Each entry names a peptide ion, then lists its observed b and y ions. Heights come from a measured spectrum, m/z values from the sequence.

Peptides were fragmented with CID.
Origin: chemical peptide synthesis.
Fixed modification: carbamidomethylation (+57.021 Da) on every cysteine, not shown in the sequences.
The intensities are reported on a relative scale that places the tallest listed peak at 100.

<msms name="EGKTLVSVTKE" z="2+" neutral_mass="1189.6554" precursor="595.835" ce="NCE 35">
<moz>276.1554 377.2031 416.2140 476.2715 502.8029 522.3084 529.2980 531.3137 563.3035 628.3665 662.3719 775.4560 814.4669 876.5037 915.5146</moz>
<ab>18 36 18 9 27 45 9 45 100 27 36 27 18 36 27</ab>
<annotation>"y2+" "y3+" "b4+" "y4+" "y9++" "b10++" "b5+" "y10++" "y5+" "b6+" "y6+" "y7+" "b8+" "y8+" "b9+"</annotation>
</msms>

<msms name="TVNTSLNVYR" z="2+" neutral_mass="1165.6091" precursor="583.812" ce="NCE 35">
<moz>175.1190 201.1234 315.1663 338.1823 416.2140 437.2507 483.7538 503.2460 533.2880 551.2936 616.3301 664.3777 730.3730 751.4097 829.4414 852.4574 966.5003 992.5048</moz>
<ab>2 21 7 24 9 7 34 8 2 26 4 33 2 33 10 22 100 3</ab>
<annotation>"y1+" "b2+" "b3+" "y2+" "b4+" "y3+" "y8++" "b5+" "y9++" "y4+" "b6+" "y5+" "b7+" "y6+" "b8+" "y7+" "y8+" "b9+"</annotation>
</msms>

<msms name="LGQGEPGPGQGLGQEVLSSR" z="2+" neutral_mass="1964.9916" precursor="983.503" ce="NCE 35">
<moz>349.1830 462.2671 485.2354 561.3355 639.3097 664.3519 690.3781 741.3890 793.3839 818.4366 834.4210 875.4581 898.4503 921.4424 926.9610 1045.5636 1091.5480 1173.6222 1230.6437 1276.6281 1327.6964 1384.7179 1405.6707 1481.7706 1504.7390 1617.8231 1704.8551</moz>
<ab>4 5 3 5 2 4 4 100 2 2 4 11 2 7 2 14 4 2 2 2 9 3 2 37 4 4 1</ab>
<annotation>"y3+" "y4+" "b5+" "y5+" "b7+" "y13++" "y6+" "y15++" "b9+" "y7+" "y17++" "y8+" "y18++" "b10+" "y19++" "y10+" "b12+" "y11+" "y12+" "b14+" "y13+" "y14+" "b15+" "y15+" "b16+" "b17+" "b18+"</annotation>
</msms>

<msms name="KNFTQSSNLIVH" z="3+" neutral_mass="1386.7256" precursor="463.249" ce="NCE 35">
<moz>156.0768 241.1603 243.1452 255.1452 298.1818 310.1635 341.6978 353.6796 368.2292 385.2138 397.1956 449.2431 454.2170 481.3133 491.2613 499.7669 510.7591 567.3011 573.3011 595.3562 616.8353 619.3198 630.3226 682.3882 706.3519 769.4203 793.3839</moz>
<ab>20 7 7 20 13 27 20 20 93 33 27 27 60 60 20 13 80 20 7 100 13 33 20 40 13 40 13</ab>
<annotation>"y1+" "y4++" "b2+" "y2+" "y5++" "b5++" "y6++" "b6++" "y3+" "y7++" "b7++" "y8++" "b8++" "y4+" "b4+" "y9++" "b9++" "b10++" "y10++" "y5+" "b11++" "b5+" "y11++" "y6+" "b6+" "y7+" "b7+"</annotation>
</msms>

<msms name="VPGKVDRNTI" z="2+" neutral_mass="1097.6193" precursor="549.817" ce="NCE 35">
<moz>197.1284 382.2449 423.2456 433.7458 451.7563 481.3133 484.2696 500.2827 503.2936 596.3402 618.3206 717.3890 845.4839 902.5054 999.5582</moz>
<ab>2 5 4 2 12 3 11 100 6 3 8 18 2 11 2</ab>
<annotation>"b2+" "b4+" "y7++" "b8++" "y8++" "b5+" "b9++" "y9++" "y4+" "b6+" "y5+" "y6+" "y7+" "y8+" "y9+"</annotation>
</msms>

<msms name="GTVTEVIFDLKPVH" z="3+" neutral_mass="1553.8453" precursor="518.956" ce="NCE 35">
<moz>159.0764 240.6501 258.1448 297.1921 352.1979 354.7056 359.1925 428.2398 480.2929 484.7818 488.2351 534.3160 587.3035 593.3770 598.8373 649.3611 698.8954 708.4039 847.4560 855.4723</moz>
<ab>3 15 2 10 4 6 7 16 2 16 5 19 3 2 27 100 65 2 1 2</ab>
<annotation>"b2+" "y4++" "b3+" "y5++" "y3+" "y6++" "b4+" "y7++" "y4+" "y8++" "b5+" "y9++" "b6+" "y5+" "y10++" "y11++" "y12++" "y6+" "b8+" "y7+"</annotation>
</msms>

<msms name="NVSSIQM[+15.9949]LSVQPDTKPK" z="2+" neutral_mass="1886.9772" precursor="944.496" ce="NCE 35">
<moz>372.2605 473.3082 588.3351 685.3879 694.3661 776.3607 794.4242 813.4465 837.9402 871.4431 887.4744 889.4448 912.5149 976.4768 999.5469 1075.5452 1112.6310 1203.6038 1259.6664 1387.7250 1415.6835 1500.8091 1587.8411 1644.8262</moz>
<ab>1 9 1 30 2 2 5 7 9 4 1 5 100 2 14 4 7 9 5 4 4 1 1 2</ab>
<annotation>"y3+" "y4+" "y5+" "y6+" "y12++" "b7+" "y14++" "y7+" "y15++" "b16++" "y16++" "b8+" "y8+" "b9+" "y9+" "b10+" "y10+" "b11+" "y11+" "y12+" "b13+" "y13+" "y14+" "b15+"</annotation>
</msms>

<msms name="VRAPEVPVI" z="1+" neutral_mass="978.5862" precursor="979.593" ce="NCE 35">
<moz>327.2139 328.2231 424.2667 427.2915 553.3093 652.3777 653.3868 724.4240 749.4304 848.4988 880.5251</moz>
<ab>11 10 3 6 100 31 9 11 4 42 3</ab>
<annotation>"b3+" "y3+" "b4+" "y4+" "b5+" "b6+" "y6+" "y7+" "b7+" "b8+" "y8+"</annotation>
</msms>

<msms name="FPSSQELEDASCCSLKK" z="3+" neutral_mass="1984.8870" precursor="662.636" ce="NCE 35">
<moz>245.1284 332.1605 398.1962 441.7122 477.2308 534.7443 547.2511 599.2656 635.3545 655.8076 676.2937 720.3289 784.3582 789.3777 795.3851 827.8742 871.3902 882.4172 918.4203 919.9166 920.3980 953.4543 1033.4473 1068.4812</moz>
<ab>4 1 1 3 9 6 3 3 3 4 1 7 3 4 3 16 100 4 1 13 18 3 4 1</ab>
<annotation>"b2+" "b3+" "y6++" "y7++" "y8++" "y9++" "b5+" "y10++" "y5+" "y11++" "b6+" "y12++" "y13++" "b7+" "y6+" "y14++" "y15++" "y7+" "b8+" "y16++" "b16++" "y8+" "b9+" "y9+"</annotation>
</msms>

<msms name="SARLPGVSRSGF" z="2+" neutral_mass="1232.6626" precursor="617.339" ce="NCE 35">
<moz>223.1077 310.1397 315.1775 384.7218 403.7114 428.2616 460.2534 462.7723 466.2408 506.2883 525.3143 534.7991 538.3040 553.2729 573.8226 582.3358 652.3413 681.4042 709.3628 768.4363 806.4155 919.4996</moz>
<ab>2 2 25 1 5 13 2 24 1 5 4 14 6 7 4 4 2 19 8 6 100 34</ab>
<annotation>"y2+" "y3+" "b3+" "b8++" "y8++" "b4+" "y9++" "b9++" "y4+" "b10++" "b5+" "b11++" "y10++" "y5+" "y11++" "b6+" "y6+" "b7+" "y7+" "b8+" "y8+" "y9+"</annotation>
</msms>

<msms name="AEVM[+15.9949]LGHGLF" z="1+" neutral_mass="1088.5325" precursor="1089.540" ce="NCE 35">
<moz>473.2507 530.2722 560.2748 617.2963 643.3562 754.3552 790.3916 811.3767 889.4600 924.4608</moz>
<ab>13 10 2 3 14 35 9 25 22 100</ab>
<annotation>"y4+" "y5+" "b5+" "b6+" "y6+" "b7+" "y7+" "b8+" "y8+" "b9+"</annotation>
</msms>

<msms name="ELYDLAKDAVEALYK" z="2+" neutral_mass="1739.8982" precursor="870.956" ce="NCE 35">
<moz>310.1761 397.2263 417.2238 423.2602 454.7398 494.2973 510.2558 518.7873 521.2242 554.3058 610.8479 623.3399 624.3113 634.3083 659.8299 668.3614 705.3454 716.3719 722.4083 749.8930 793.4454 797.9036 806.4351 833.4404 908.4724 948.4673 1019.5044 1036.5674 1107.6045 1118.5729 1220.6885 1247.6154 1318.6525 1335.7155 1431.7366 1498.7788 1594.7999</moz>
<ab>27 4 4 12 4 50 8 8 15 4 31 35 19 19 12 38 31 8 31 42 54 12 23 15 100 19 23 85 73 19 31 23 19 23 23 8 8</ab>
<annotation>"y2+" "y7++" "b7++" "y3+" "y8++" "y4+" "b9++" "y9++" "b4+" "y10++" "y11++" "y5+" "b11++" "b5+" "b12++" "y12++" "b6+" "b13++" "y6+" "y13++" "y7+" "b14++" "y14++" "b7+" "y8+" "b8+" "b9+" "y9+" "y10+" "b10+" "y11+" "b11+" "b12+" "y12+" "b13+" "y13+" "b14+"</annotation>
</msms>